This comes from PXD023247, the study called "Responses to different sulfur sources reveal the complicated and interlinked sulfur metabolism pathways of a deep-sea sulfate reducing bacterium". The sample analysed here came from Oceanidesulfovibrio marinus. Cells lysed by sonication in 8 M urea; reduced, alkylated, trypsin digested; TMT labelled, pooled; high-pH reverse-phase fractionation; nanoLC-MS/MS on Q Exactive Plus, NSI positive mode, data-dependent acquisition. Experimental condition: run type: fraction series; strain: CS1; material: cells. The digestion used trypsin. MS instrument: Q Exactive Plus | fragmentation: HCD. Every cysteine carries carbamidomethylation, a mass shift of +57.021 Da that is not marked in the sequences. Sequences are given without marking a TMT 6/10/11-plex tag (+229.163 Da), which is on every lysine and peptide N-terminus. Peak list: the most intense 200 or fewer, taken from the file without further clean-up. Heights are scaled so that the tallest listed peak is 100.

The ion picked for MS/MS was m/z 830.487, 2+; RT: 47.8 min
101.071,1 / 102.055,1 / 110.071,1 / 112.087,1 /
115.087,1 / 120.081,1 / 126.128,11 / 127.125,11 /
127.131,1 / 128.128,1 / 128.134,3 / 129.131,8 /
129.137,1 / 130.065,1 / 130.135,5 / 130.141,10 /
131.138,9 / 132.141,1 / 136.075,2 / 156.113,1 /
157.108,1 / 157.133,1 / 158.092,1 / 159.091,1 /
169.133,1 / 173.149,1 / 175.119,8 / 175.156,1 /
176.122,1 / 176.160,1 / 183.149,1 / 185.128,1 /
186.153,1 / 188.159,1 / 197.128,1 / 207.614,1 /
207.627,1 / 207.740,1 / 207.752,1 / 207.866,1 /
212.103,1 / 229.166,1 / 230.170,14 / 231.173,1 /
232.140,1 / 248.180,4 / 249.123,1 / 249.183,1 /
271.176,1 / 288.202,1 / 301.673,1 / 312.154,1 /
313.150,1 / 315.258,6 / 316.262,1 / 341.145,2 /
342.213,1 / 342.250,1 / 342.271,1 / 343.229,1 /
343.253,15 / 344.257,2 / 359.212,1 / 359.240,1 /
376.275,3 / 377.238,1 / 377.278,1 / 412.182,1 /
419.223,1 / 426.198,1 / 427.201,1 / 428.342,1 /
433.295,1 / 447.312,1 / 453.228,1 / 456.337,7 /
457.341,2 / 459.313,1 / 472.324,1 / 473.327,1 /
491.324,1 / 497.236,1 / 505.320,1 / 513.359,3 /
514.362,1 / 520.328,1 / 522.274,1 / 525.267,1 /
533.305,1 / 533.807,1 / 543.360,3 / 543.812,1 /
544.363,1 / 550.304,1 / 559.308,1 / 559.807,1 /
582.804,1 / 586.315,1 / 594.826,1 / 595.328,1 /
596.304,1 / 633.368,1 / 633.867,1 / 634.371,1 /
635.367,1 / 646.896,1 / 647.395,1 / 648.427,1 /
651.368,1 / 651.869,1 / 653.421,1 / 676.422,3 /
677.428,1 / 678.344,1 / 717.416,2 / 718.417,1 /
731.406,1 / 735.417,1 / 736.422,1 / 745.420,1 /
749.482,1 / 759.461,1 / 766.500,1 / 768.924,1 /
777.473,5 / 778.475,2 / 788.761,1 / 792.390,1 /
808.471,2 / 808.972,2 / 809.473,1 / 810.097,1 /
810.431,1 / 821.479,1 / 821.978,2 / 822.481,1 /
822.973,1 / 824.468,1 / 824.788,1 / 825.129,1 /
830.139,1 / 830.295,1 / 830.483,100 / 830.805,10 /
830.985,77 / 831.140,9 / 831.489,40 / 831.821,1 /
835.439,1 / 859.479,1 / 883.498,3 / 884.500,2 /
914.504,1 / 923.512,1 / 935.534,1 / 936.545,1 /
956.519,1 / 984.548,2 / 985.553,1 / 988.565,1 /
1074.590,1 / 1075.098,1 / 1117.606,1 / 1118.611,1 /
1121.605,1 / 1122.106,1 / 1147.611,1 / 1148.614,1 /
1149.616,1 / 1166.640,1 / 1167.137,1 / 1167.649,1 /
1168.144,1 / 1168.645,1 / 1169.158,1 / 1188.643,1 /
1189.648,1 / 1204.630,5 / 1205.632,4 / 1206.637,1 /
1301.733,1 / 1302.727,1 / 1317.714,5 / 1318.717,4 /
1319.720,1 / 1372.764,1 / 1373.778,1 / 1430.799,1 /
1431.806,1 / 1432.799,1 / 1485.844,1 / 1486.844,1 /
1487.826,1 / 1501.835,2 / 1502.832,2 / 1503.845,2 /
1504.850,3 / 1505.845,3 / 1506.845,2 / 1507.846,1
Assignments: y1 +R = 175.119; y2 +L = 288.202; y3 +A = 359.240; y4 +L = 472.324; y5 +A = 543.360; y8 +PNE = 883.498; y9 +T = 984.548; y10 +Y = 1147.611; y11 +G = 1204.630; y12 +L = 1317.714; b1 +L = 343.253; b2 +L = 456.337; b3 +G = 513.359; b4 +Y = 676.422; b5 +T = 777.473; b7 +PN = 988.565; b8 +E = 1117.606; b9 +A = 1188.643; b10 +L = 1301.733; b11 +A = 1372.764; b12 +L = 1485.844; y1-H2O = 157.108; y1-NH3 = 158.092; y2-NH3 = 271.176; y3-NH3 = 342.213; b5-H2O = 759.461; a1 = 315.258; a2 = 428.342; a4 = 648.427; precursor-H2O++ = 821.479; precursor-NH3++ = 821.978; precursor++ = 830.483; int. AL-CO = 157.133; int. AL = 185.128; int. PN = 212.103; int. TPN = 313.150; int. PNE = 341.145; int. PNEA = 412.182; int. PNEAL = 525.267; int. PNEALA = 596.304; imm. E = 102.055; imm. R-NH3 = 112.087; imm. Y = 136.075; tag ion = 230.170; reporter ion = 126.128; reporter ion = 127.125; reporter ion = 127.131; reporter ion = 128.128; reporter ion = 128.134; reporter ion = 129.131; reporter ion = 129.137; reporter ion = 130.135; reporter ion = 130.141; reporter ion = 131.138; reporter ion M+1 = 132.141; y1 M+1 = 176.122; tag ion M+1 = 231.173; a1 M+1 = 316.262; b1 M+1 = 344.257; b2 M+1 = 457.341; b3 M+1 = 514.362; y5 M+1 = 544.363; b4 M+1 = 677.428; b5 M+1 = 778.475; precursor-NH3++ M+1 = 822.481; precursor++ M+1 = 830.985; precursor++ M+2 = 831.489; y8 M+1 = 884.500; y9 M+1 = 985.553; b8 M+1 = 1118.611; y10 M+1 = 1148.614; y10 M+2 = 1149.616; b9 M+1 = 1189.648; y11 M+1 = 1205.632; y11 M+2 = 1206.637; b10 M+1 = 1302.727; y12 M+1 = 1318.717; y12 M+2 = 1319.720; b11 M+1 = 1373.778; b12 M+1 = 1486.844
Peptide call: LLGYTPNEALALR (high, 99%)
Mods: only the fixed ones; Molecular formula: C73[13C]4H127N18[15N]O21; Calculated monoisotopic mass: 1658.9558 Da; Neutral mass: 1658.959 Da; Order taken from the database: P6-N7